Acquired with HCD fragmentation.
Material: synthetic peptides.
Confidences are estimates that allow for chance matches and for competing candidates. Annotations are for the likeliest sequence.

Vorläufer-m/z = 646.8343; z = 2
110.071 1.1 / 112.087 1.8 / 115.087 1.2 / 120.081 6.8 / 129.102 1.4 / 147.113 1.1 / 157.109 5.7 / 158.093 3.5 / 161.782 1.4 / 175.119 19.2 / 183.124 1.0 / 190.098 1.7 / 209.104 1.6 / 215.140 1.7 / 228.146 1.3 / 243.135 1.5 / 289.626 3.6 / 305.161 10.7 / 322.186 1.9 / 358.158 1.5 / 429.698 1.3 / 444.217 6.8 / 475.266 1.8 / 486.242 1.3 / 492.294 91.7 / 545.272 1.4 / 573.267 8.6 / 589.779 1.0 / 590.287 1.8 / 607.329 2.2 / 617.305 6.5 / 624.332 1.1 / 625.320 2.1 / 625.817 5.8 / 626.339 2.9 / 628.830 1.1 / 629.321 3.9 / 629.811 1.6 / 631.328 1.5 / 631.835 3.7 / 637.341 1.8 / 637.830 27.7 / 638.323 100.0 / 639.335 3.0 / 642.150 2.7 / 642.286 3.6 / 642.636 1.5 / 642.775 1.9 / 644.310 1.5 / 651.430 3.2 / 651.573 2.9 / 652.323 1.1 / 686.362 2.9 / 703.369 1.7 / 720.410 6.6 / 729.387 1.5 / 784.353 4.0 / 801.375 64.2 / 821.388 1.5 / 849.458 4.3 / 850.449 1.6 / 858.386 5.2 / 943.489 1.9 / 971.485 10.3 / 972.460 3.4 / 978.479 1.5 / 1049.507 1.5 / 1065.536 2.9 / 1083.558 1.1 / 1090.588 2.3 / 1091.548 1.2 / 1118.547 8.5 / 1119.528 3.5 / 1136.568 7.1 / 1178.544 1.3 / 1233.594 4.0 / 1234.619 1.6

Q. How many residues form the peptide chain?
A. It has 11 residues.

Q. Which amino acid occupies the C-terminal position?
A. That is arginine (R).

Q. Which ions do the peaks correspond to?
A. 175.119 -> y1, 322.186 -> y2, 492.294 -> y4, 607.329 -> y5, 720.410 -> y6, 849.458 -> y7, 978.479 -> y8, 1065.536 -> y9, 1136.568 -> y10, 228.146 -> b2, 444.217 -> b4, 573.267 -> b5, 801.375 -> b7, 858.386 -> b8, 429.698 -> b8 2+, 971.485 -> b9, 486.242 -> b9 2+, 1118.547 -> b10, 157.109 -> y1-H2O, 158.093 -> y1-NH3, 305.161 -> y2-NH3, 475.266 -> y4-NH3, 590.287 -> y5-NH3, 703.369 -> y6-NH3, 1119.528 -> y10-NH3, 784.353 -> b7-NH3, 545.272 -> a5, 943.489 -> a9, 637.830 -> p-H2O 2+, 638.323 -> p-NH3 2+, 215.140 -> int. EL-CO, 243.135 -> int. EL, 112.087 -> imm R-NH3, 120.081 -> imm F

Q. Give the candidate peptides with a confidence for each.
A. RASEELDGLFR
Conf.: 0.99

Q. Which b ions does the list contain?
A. b2, b4, b5, b7, b8, b9 and b10.